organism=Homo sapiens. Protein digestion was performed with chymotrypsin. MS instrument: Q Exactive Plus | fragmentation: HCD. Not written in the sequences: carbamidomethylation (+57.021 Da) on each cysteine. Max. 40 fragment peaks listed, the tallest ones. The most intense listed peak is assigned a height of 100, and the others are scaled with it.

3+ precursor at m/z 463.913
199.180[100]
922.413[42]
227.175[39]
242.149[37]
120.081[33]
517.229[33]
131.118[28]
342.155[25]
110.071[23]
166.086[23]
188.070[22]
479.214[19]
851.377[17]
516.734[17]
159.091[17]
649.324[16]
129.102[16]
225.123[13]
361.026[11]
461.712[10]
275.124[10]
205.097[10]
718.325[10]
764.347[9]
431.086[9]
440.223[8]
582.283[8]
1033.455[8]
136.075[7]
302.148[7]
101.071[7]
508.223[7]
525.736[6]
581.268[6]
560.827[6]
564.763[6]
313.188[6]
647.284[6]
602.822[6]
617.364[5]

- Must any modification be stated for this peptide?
  Negative.

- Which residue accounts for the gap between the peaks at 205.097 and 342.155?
  Peak-to-peak difference 137.058; matches histidine (H), residue mass 137.059.

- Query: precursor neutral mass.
  By the relation M = (m/z − 1.00728) × 3, M is 1388.717 Da.

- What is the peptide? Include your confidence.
  * LLLQASDGIHHW, 0.99

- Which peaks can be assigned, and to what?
  m/z 199.180: a2
m/z 922.413: y8
m/z 227.175: b2
m/z 242.149: int. LQ
m/z 517.229: y9-NH3++
m/z 342.155: y2
m/z 110.071: H immonium
m/z 479.214: y3
m/z 851.377: y7
m/z 516.734: y9-H2O++
m/z 159.091: W immonium
m/z 649.324: y5
m/z 461.712: y8++
m/z 275.124: int. HH
m/z 205.097: y1
m/z 764.347: y6
m/z 582.283: y10++
m/z 1033.455: y9-NH3
m/z 101.071: Q immonium
m/z 525.736: y9++
m/z 313.188: int. LQA

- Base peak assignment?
  The ion a2 gives the peak at m/z 199.180; it corresponds to the first 2 residues (LL), charge 1+, minus CO.

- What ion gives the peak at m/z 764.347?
  Peak at m/z 764.347, assigned y6: the last 6 residues (DGIHHW), charge 1+.

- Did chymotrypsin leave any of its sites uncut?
  3 missed, following L1, L2 and L3.

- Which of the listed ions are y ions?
  y1, y2, y3, y5, y6, y7, y8, y9 and y10.